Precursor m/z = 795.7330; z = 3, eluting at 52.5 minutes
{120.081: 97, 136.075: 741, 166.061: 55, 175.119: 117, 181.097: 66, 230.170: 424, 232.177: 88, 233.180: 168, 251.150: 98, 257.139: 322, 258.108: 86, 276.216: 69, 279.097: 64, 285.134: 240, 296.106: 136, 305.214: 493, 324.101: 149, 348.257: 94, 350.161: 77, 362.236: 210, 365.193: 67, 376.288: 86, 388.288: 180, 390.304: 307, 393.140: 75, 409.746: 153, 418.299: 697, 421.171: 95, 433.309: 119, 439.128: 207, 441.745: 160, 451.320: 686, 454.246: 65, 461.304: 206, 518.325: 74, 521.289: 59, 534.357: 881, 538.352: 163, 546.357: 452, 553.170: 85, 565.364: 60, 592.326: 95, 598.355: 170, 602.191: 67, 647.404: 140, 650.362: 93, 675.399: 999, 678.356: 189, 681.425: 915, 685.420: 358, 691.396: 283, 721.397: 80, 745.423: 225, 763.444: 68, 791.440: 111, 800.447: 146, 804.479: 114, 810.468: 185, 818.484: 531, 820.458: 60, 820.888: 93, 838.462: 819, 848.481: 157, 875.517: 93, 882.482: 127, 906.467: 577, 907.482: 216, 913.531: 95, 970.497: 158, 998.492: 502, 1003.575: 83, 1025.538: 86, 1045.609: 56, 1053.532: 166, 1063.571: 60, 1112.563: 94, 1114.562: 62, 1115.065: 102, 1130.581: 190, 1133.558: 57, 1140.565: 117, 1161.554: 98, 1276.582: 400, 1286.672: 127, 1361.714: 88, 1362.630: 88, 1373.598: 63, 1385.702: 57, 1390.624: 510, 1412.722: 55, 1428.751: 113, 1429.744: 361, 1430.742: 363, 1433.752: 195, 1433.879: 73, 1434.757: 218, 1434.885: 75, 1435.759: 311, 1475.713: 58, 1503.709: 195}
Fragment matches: [(451.32, "y1 +K[TMTpro]"), (598.36, "y2 +M[Oxidation]"), (745.42, "y3 +F"), (882.48, "y4 +H"), (441.75, "y4(2+)"), (418.30, "b1 +[TMTpro]-I"), (546.36, "b2 +Q"), (675.40, "b3 +E"), (838.46, "b4 +Y"), (998.49, "b5 +C[Carbamidomethyl]"), (1161.55, "b6 +Y"), (1276.58, "b7 +D"), (1390.62, "b8 +N"), (1503.71, "b9 +I"), (820.89, "b10(2+) +H"), (433.31, "y1-H2O"), (534.36, "y2-CH4SO"), (681.43, "y3-CH4SO"), (818.48, "y4-CH4SO"), (409.75, "y4-CH4SO(2+)"), (1045.61, "y6-CH4SO"), (820.46, "b4-H2O"), (1373.60, "b8-NH3"), (390.30, "a1"), (647.40, "a3"), (810.47, "a4"), (970.50, "a5"), (1133.56, "a6"), (1362.63, "a8"), (1475.71, "a9"), (365.19, "internal NIH"), (393.14, "internal YDN"), (421.17, "internal QEY"), (439.13, "internal C[Carbamidomethyl]YD"), (553.17, "internal C[Carbamidomethyl]YDN"), (602.19, "internal YC[Carbamidomethyl]YD"), (120.08, "imm(F)"), (136.08, "imm(Y)"), (305.21, "intact tag")]
Best hit: [TMTpro]-IQEYC[Carbamidomethyl]YDNIHFM[Oxidation]K[TMTpro] (0.99)
Modified residues: a TMTpro tag on the N-terminus, carbamidomethylation on C5, oxidation on M12 and a TMTpro tag on K13 | Theoretical neutral mass: 2384.1790 Da | Explained intensity: 57% | Bond coverage: 12 of 12 | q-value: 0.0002 | From protein: eIF5-mimic protein 2 (BZW1, Q7L1Q6) | Taxon: Homo sapiens | Neutral mass: 2384.177 Da | Residues whose order the peaks leave open: none

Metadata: Origin (species): Homo sapiens. The sample: strain: SK-N-BE(2)C; material: cells; medium: DMEM with 10% fetal bovine serum; mixed conditions: Regorafenib vs DMSO vehicle, DHODH shRNA knockdown vs LacZ control; fraction: fraction 7. Protein digestion was performed with trypsin. MS2 spectra: HCD, acquired on Orbitrap Fusion Lumos.